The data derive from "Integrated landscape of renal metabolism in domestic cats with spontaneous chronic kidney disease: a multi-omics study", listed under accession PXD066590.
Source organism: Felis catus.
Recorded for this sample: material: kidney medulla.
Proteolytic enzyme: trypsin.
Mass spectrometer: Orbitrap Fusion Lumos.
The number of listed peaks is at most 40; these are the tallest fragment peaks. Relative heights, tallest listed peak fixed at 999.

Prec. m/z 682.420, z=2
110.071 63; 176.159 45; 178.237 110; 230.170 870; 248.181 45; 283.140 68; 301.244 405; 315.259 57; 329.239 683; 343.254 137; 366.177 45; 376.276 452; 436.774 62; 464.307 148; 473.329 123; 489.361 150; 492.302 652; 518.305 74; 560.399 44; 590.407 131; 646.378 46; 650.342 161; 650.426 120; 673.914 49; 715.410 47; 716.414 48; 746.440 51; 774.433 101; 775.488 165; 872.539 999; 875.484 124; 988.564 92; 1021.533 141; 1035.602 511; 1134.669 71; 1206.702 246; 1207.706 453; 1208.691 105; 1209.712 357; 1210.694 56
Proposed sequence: [TMT6plex]-VYPGQTIK[TMT6plex]
Est. probability: 0.99
PTMs: a TMT 6/10/11-plex tag on the N-terminus and a TMT 6/10/11-plex tag on K8
Elemental formula: C58[13C]8H108N12[15N]2O16
Calculated mass: 1362.8277 Da
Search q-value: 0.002
Protein's organism: Felis catus
Cleavage: one end was not made by the enzyme
Identified fragments: [(230.17, "whole tag"), (283.14, "int PGQ"), (301.24, "a1"), (329.24, "b1"), (376.28, "y1"), (436.77, "y6^2"), (464.31, "a2"), (489.36, "y2"), (492.30, "b2"), (518.31, "y7^2"), (590.41, "y3"), (646.38, "b4"), (673.91, "prec-NH3^2"), (746.44, "a5"), (774.43, "b5"), (775.49, "y5"), (872.54, "y6"), (875.48, "b6"), (988.56, "b7"), (1035.60, "y7")]